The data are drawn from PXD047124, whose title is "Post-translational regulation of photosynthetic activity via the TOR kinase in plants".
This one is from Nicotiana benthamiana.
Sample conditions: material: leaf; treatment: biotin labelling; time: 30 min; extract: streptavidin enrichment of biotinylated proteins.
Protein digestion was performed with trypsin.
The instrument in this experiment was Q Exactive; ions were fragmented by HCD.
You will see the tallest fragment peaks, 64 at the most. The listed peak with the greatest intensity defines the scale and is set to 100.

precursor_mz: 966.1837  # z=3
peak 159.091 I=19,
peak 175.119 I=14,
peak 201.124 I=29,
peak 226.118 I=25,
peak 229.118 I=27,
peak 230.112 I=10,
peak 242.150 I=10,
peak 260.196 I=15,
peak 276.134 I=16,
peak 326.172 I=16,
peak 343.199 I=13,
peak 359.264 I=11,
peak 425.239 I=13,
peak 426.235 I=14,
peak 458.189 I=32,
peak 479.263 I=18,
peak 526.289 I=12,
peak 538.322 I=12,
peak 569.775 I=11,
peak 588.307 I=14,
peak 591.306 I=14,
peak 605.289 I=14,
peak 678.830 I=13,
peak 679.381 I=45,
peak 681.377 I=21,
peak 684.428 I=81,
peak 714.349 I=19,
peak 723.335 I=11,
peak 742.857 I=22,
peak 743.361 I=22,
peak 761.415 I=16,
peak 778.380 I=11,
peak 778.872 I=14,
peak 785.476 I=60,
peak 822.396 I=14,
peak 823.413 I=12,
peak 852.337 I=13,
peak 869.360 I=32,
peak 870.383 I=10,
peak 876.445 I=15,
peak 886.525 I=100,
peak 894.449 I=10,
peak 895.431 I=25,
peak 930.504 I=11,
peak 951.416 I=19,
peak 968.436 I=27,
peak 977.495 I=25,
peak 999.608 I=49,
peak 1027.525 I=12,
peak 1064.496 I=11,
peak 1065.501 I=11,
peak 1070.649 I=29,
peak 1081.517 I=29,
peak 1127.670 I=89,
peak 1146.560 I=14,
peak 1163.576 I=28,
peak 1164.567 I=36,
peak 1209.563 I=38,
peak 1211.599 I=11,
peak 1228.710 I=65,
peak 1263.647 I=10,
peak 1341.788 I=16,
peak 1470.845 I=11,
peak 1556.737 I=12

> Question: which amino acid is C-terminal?
Lysine, K.

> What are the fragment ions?
m/z 201.124: a2+
m/z 229.118: b2+
m/z 230.112: internal-TGA
m/z 242.150: internal-IGA
m/z 260.196: y2+
m/z 276.134: internal-GAF
m/z 326.172: internal-PLD
m/z 343.199: internal-GALT
m/z 359.264: y3+
m/z 425.239: internal-PLDV
m/z 458.189: b4+
m/z 538.322: internal-PLDVI
m/z 684.428: y6+
m/z 785.476: y7+
m/z 852.337: b8-NH3+
m/z 869.360: b8+
m/z 886.525: y8+
m/z 951.416: b9-NH3+
m/z 968.436: b9+
m/z 999.608: y9+
m/z 1064.496: b10-NH3+
m/z 1065.501: b10-NH3+ M+1
m/z 1070.649: y10+
m/z 1081.517: b10+
m/z 1127.670: y11+
m/z 1209.563: b12+
m/z 1228.710: y12+
m/z 1341.788: y13+

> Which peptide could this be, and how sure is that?
  DLNDPENAVIGAFAGALTGAITTPLDVIK [firm, 99%]

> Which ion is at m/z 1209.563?
At m/z 1209.563 the ion is b12+, which denotes the first 12 residues (DLNDPENAVIGA), charge 1+.

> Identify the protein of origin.
S-adenosylmethionine carrier 1, chloroplastic/mitochondrial isoform X1 (LOC104239179, A0A1U7XMC8, Nicotiana sylvestris), residues 221 to 249; it is shared, with other genes numbering 3.